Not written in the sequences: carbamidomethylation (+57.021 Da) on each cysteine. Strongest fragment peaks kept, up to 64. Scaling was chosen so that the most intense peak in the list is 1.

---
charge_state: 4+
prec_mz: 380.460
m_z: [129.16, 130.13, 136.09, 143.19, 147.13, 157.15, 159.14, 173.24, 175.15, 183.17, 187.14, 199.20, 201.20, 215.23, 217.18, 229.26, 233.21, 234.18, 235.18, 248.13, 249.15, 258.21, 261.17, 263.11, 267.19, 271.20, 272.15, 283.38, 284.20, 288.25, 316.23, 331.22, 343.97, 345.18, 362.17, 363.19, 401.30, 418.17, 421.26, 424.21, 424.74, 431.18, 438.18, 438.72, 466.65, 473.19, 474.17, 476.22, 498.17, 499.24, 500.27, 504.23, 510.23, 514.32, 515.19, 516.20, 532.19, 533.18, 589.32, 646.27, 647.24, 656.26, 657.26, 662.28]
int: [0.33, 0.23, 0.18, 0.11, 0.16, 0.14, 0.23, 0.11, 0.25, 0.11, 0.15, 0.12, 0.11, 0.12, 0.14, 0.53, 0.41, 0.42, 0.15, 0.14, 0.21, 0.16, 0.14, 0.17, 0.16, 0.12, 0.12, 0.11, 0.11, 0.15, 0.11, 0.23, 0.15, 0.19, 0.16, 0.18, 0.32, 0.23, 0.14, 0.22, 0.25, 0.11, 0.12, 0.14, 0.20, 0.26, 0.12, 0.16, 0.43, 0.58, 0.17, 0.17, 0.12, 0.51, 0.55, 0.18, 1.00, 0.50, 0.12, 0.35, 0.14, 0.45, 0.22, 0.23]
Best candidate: EKSFPVNSDVGVLK
Estimated probability: 65%
Runners-up: none in contention
Neutral mass: 1517.811 Da
Interpreted peaks:
* 129.16 = y1-H2O
* 147.13 = y1
* 173.24 = b3++
* 258.21 = b2 or y5++
* 345.18 = b3
* 514.32 = y10++
* 515.19 = y5
* 516.20 = y5 isotope
* 589.32 = b5

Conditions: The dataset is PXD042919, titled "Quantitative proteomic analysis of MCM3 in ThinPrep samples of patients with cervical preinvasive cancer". The sample under study is from Homo sapiens. Sample details: material: cervical cytology cells (ThinPrep liquid-based sample); method: Orbitrap Fusion Lumos, DDA. Proteins were cut into peptides with trypsin. Low-resolution MS/MS; allow 0.5 m/z on fragment masses.